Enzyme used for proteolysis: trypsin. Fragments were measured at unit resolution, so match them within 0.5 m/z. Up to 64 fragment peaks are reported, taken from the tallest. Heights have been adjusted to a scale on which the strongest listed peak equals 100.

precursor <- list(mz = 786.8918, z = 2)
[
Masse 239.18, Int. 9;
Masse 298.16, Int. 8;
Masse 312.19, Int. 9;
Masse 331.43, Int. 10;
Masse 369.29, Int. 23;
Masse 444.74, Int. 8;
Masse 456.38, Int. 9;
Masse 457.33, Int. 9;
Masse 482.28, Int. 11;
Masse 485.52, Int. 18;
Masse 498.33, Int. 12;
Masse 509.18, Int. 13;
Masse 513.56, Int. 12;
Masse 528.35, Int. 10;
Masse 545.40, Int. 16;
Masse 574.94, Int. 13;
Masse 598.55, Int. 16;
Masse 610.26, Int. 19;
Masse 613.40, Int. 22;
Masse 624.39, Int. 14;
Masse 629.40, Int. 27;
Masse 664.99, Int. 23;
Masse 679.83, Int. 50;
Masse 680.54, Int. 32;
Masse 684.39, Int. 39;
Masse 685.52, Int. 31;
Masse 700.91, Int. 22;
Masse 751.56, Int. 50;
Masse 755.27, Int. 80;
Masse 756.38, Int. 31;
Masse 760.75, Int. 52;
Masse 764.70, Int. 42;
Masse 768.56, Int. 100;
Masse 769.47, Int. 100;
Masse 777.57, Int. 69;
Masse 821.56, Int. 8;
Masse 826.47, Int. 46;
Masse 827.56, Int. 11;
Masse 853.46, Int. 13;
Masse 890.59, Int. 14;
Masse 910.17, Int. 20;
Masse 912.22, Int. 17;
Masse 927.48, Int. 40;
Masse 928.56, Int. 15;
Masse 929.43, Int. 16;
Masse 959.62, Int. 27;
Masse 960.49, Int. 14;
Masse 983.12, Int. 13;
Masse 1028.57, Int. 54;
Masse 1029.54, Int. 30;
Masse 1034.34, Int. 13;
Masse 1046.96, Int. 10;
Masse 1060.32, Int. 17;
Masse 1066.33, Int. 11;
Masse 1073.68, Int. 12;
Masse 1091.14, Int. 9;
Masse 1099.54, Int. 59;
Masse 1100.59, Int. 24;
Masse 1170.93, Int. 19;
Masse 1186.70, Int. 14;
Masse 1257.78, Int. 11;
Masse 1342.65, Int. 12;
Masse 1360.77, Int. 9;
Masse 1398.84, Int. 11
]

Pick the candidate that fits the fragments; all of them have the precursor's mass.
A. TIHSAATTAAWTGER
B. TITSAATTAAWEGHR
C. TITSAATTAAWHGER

Option: B; peptide: TITSAATTAAWEGHR.

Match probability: 99%
Marked peaks:
* 312.19 = y2
* 369.29 = y3
* 498.33 = y4
* 684.39 = y5
* 755.27 = y6
* 826.47 = y7
* 927.48 = y8
* 1028.57 = y9
* 1099.54 = y10
* 1257.78 = y12
* 679.83 = y13²⁺
* 545.40 = b6
* 1398.84 = b14
* 298.16 = b3-H2O
* 456.38 = b5-H2O
* 528.35 = b6-NH3
* 1186.70 = b12-H2O
* 629.40 = y12²⁺ or b7-NH3
* 777.57 = prec-H2O²⁺
* 756.38 = y6 iso1
* 827.56 = y7 iso1
* 928.56 = y8 iso1
* 1029.54 = y9 iso1
* 1100.59 = y10 iso1